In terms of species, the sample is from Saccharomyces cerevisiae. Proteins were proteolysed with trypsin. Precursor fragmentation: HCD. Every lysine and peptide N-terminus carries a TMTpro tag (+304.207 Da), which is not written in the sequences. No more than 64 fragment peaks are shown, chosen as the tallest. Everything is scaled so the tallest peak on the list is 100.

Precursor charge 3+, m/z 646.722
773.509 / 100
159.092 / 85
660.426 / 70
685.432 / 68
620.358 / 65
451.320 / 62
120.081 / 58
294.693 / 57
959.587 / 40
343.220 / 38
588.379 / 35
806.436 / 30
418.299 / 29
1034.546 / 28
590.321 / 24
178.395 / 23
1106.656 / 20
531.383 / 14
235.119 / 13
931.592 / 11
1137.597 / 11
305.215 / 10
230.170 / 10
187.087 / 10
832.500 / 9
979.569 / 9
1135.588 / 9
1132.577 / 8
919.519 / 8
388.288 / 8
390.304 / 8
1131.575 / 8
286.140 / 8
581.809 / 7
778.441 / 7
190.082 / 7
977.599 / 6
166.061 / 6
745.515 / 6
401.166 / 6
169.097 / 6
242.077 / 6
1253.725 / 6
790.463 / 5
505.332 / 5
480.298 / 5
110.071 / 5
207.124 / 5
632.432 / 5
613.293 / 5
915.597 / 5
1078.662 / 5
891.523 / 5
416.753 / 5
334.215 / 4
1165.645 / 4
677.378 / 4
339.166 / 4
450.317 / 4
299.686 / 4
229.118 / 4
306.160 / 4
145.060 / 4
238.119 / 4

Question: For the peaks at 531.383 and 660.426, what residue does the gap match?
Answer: For a gap of 129.043, the match is glutamate (E), with residue mass 129.043.

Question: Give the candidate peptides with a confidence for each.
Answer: LLEIWFFPHK (prob. 0.99)

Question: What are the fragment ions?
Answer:
imm. H: 110.07
imm. F: 120.08
imm. W: 159.09
int(PH-CO): 207.12
int(PH): 235.12
y2++: 294.69
whole tag: 305.22
y3++: 343.22
a1: 390.30
y4++: 416.75
b1: 418.30
y1: 451.32
b2: 531.38
y2: 588.38
a3: 632.43
b3: 660.43
y3: 685.43
a4: 745.52
b4: 773.51
y4: 832.50
a5: 931.59
b5: 959.59
y5: 979.57
a6: 1078.66
b6: 1106.66
y6: 1165.65
b7: 1253.73

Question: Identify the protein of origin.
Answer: S-adenosylmethionine decarboxylase proenzyme (SPE2, P21182), residues 34 to 43.